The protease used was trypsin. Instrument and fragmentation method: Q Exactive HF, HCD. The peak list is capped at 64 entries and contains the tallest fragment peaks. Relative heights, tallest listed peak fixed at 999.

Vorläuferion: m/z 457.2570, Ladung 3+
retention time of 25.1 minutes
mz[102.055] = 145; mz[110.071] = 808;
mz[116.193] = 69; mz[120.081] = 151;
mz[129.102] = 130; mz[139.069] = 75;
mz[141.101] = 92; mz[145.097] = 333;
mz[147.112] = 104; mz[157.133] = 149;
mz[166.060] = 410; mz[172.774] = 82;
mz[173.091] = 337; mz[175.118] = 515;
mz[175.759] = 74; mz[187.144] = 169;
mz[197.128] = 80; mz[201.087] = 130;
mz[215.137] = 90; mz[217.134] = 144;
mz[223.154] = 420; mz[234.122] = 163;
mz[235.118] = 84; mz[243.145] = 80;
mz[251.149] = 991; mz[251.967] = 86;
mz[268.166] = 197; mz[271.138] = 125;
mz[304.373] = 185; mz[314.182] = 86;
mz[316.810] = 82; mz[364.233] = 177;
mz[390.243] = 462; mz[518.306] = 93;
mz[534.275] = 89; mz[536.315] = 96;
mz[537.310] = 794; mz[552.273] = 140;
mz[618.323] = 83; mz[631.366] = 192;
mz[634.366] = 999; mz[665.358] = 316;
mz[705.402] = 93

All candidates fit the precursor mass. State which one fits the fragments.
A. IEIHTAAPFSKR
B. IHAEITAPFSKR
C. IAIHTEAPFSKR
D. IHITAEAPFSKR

Answer: D (IHITAEAPFSKR).

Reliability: near certain
Matched peaks: y1 = 175.118, y3 = 390.243, y4 = 537.310, y5 = 634.366, y6 = 705.402, b2 = 251.149, b3 = 364.233, b5 = 536.315, b6 = 665.358, b10++ = 534.275, b5-H2O = 518.306, a2 = 223.154, int(TA-CO) = 145.097, int(TA) = 173.091, int(IT-CO) = 187.144, int(IT-H2O) = 197.128, int(AE) = 201.087, int(IT) = 215.137, E immonium = 102.055, H immonium = 110.071, F immonium = 120.081